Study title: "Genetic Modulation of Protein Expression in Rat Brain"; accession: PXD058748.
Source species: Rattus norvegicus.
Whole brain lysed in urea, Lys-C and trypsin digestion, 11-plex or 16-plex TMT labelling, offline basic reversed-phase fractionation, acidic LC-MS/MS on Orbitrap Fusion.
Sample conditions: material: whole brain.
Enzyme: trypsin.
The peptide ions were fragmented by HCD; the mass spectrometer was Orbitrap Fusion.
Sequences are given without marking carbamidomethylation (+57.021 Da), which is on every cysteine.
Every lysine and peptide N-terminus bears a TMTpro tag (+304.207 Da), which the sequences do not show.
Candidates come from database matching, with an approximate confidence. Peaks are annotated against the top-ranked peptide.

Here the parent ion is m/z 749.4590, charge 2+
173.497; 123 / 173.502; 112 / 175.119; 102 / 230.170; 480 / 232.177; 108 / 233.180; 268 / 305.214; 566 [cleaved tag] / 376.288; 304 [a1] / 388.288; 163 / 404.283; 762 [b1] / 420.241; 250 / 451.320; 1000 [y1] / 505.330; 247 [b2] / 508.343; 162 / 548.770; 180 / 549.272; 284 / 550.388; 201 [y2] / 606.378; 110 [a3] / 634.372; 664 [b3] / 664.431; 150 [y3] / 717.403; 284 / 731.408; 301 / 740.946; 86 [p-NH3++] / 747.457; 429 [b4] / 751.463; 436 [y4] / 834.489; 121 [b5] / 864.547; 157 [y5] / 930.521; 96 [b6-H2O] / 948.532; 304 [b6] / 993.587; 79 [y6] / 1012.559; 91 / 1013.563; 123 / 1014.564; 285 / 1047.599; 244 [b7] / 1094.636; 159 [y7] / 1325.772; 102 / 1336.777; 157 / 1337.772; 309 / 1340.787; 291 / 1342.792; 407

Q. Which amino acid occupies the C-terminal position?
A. It is lysine (K).

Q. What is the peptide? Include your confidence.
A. VTEISNVK (confidence 99%)

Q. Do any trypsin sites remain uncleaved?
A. Missed cleavages: none.

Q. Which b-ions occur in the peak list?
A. b1, b2, b3, b4, b5, b6 and b7.

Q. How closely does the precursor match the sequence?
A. Using the theoretical m/z of 749.4602, one obtains an error of -1.7 ppm.

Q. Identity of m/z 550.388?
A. The identity of the m/z 550.388 peak is y2: the last 2 residues (VK), charge 1+.